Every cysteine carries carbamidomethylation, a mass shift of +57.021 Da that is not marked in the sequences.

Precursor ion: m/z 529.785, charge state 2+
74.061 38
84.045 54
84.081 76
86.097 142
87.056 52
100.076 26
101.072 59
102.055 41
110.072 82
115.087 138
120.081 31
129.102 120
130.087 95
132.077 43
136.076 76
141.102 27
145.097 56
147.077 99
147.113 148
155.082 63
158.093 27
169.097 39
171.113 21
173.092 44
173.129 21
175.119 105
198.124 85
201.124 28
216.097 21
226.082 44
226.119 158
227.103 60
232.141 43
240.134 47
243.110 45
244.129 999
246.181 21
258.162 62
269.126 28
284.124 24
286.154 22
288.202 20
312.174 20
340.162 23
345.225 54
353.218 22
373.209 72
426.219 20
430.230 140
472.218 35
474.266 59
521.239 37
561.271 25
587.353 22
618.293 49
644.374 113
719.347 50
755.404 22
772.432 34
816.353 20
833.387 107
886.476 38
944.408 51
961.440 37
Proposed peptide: ATNQGLEIGR
Chance of being right: 0.99
Modified residues: none
Molecular formula: C43H75N15O16
Theoretical neutral mass: 1057.5516 Da
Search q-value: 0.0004
Protein's organism: Caenorhabditis elegans
Residues the ladder does not order: A1-T2
Peak labels: 74.061 (T immonium) | 84.045 (E-H2O immonium) | 86.097 (L/I immonium) | 87.056 (N immonium) | 101.072 (Q immonium) | 102.055 (E immonium) | 145.097 (a2) | 155.082 (b2-H2O) | 158.093 (y1-NH3) | 173.092 (b2) | 175.119 (y1) | 232.141 (y2) | 269.126 (b3-H2O) | 345.225 (y3) | 472.218 (b5) | 474.266 (y4) | 587.353 (y5) | 644.374 (y6) | 755.404 (y7-NH3) | 772.432 (y7) | 886.476 (y8)

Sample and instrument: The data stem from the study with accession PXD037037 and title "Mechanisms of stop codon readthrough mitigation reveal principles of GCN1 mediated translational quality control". The study covers Caenorhabditis elegans and Homo sapiens. Digest: trypsin. Acquired on Q Exactive HF with HCD.